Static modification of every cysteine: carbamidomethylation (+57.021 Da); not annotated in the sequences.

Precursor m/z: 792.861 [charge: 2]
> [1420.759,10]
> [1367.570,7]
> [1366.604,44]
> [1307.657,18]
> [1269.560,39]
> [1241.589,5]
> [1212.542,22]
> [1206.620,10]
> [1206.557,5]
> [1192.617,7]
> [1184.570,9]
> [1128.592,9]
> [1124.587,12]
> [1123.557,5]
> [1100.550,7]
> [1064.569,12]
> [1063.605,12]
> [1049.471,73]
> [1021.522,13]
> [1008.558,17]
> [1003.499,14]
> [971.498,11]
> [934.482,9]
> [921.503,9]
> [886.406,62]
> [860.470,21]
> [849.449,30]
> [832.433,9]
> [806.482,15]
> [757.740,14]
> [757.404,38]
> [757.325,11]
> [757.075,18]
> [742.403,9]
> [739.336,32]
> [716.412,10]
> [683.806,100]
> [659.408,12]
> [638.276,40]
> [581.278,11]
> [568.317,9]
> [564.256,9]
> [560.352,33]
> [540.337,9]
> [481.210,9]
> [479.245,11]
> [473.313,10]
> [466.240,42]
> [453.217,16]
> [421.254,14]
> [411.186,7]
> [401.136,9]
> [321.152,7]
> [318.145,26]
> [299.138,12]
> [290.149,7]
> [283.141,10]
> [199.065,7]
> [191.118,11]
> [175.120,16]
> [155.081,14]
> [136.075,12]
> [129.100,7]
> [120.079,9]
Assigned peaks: y12^2 683.806, y9 1049.471, y8 886.406, y12 1366.604, y4 466.240, y11 1269.560, y7 739.336, internal PGY 318.145, y10 1212.542, y1 175.120, internal PG 155.081, immonium Y 136.075, y5 581.278, a2 191.118, immonium F 120.079, internal PGYY 481.210, y2-NH3 321.152
Call: AFPGYYFTGDGAYR
Est. probability: 99%
Modifications: none | Molecular formula: C76H97N17O21 | Theoretical neutral mass: 1583.7045 Da | Bonds covered: 9 of 13 | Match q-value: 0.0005

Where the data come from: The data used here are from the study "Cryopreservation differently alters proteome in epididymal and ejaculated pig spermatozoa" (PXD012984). The sample comes from Sus scrofa domesticus. Experimental condition: material: spermatozoa. The proteins were cleaved with trypsin. Instrument used: TripleTOF 5600.